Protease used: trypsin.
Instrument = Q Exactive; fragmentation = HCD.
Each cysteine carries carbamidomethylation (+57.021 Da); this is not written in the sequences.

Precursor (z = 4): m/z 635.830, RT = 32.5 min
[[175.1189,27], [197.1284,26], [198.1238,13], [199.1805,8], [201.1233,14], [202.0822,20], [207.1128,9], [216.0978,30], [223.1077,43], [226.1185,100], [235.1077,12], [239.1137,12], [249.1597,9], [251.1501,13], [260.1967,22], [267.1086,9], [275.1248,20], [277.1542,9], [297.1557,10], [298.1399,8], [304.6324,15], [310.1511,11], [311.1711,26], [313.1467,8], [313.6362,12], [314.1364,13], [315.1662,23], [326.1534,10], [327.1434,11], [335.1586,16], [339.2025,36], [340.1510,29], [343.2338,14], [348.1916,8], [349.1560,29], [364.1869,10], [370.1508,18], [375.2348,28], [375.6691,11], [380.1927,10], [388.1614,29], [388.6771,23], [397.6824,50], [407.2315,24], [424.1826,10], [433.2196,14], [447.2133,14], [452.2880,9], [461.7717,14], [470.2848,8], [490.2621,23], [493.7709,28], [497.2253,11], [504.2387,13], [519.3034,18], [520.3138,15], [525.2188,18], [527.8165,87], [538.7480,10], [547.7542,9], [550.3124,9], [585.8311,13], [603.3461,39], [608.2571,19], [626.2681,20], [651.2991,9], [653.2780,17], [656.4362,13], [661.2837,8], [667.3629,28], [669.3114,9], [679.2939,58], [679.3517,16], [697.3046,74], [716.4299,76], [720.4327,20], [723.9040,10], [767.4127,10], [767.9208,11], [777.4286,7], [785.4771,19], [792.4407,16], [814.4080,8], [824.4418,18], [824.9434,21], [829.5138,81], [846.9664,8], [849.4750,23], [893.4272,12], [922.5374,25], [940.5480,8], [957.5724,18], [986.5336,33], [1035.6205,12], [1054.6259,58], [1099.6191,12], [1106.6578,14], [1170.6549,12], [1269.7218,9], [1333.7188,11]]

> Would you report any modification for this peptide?
Yes, this peptide carries oxidation on M20.

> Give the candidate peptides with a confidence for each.
1) SYHHTAPVNSLYALHESLLM[Oxidation]LK: 99%

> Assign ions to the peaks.
223.1077 [a2], 260.1967 [y2], 297.1557 [int NSL-H2O], 304.6324 [b5-H2O²⁺], 310.1511 [int HTA], 311.1711 [int PVN], 313.6362 [b5²⁺], 315.1662 [int NSL], 340.1510 [b6-H2O²⁺], 343.2338 [y3-CH4SO], 348.1916 [int LYA], 349.1560 [b6²⁺], 364.1869 [int SLY], 370.1508 [b3-H2O], 380.1927 [int LHE], 388.1614 [b3], 388.6771 [b7-H2O²⁺], 397.6824 [b7²⁺], 407.2315 [y3], 447.2133 [b8²⁺], 461.7717 [y8-CH4SO²⁺], 493.7709 [y8²⁺], 497.2253 [a4], 504.2387 [b9²⁺], 520.3138 [y4], 525.2188 [b4], 538.7480 [b10-H2O²⁺], 547.7542 [b10²⁺], 550.3124 [y9²⁺], 585.8311 [y10²⁺], 608.2571 [b5-H2O], 626.2681 [b5], 656.4362 [y6-CH4SO], 667.3629 [y11²⁺], 669.3114 [a6], 679.2939 [b6-H2O], 697.3046 [b6], 720.4327 [y6], 723.9040 [y12²⁺], 785.4771 [y7-CH4SO], 792.4407 [y14-CH4SO²⁺], 824.4418 [y14²⁺], 824.9434 [y14²⁺ 13C], 849.4750 [y7], 893.4272 [b8], 922.5374 [y8-CH4SO], 986.5336 [y8], 1035.6205 [y9-CH4SO], 1099.6191 [y9], 1106.6578 [y10-CH4SO], 1170.6549 [y10], 1269.7218 [y11-CH4SO], 1333.7188 [y11]

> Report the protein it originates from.
Aminotransferase class-V (VSAL_I0445, B6ELR7), residues 245 to 266.

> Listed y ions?
y2, y3, y4, y6, y7, y8, y9, y10, y11, y12 and y14.

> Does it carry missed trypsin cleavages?
There are none.

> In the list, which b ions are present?
b3, b4, b5, b6, b7, b8, b9 and b10.